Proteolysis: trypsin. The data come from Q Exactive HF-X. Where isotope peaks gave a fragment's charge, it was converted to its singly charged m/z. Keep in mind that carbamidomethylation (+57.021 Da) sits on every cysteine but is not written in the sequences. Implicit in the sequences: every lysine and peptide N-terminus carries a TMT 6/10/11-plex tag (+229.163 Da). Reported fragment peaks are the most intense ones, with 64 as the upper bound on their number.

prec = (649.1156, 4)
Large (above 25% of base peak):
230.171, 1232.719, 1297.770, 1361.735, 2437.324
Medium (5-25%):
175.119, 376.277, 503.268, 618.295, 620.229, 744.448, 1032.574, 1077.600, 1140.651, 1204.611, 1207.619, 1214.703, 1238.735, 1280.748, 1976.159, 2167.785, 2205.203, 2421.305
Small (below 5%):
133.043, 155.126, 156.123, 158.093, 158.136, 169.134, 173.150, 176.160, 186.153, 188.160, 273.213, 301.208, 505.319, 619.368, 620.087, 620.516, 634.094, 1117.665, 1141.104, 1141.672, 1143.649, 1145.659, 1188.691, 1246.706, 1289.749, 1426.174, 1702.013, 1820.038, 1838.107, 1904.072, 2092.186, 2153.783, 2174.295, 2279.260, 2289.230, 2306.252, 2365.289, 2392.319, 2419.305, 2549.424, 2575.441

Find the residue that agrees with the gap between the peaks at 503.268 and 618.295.
gap=115.027; residue=aspartate (D); residue mass=115.027

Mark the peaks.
{"y1": 175.119, "y9": 1232.719, "y14": 1976.159, "b1": 301.208, "b3": 503.268, "b4": 618.295, "b6": 1032.574, "b7": 1145.659, "b8": 1246.706, "b9": 1361.735, "b15": 2205.203, "b16": 2306.252, "y1-NH3": 158.093, "y8-H2O": 1117.665, "y9-H2O": 1214.703, "b16-NH3": 2289.230, "a1": 273.213, "cleaved tag": 230.171}

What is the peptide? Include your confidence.
ASDDGKLTDPSKTSNTIR (high)

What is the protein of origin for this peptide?
RAF proto-oncogene serine/threonine-protein kinase (RAF1, P04049), residues 42 to 59.

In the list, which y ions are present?
y1, y9 and y14.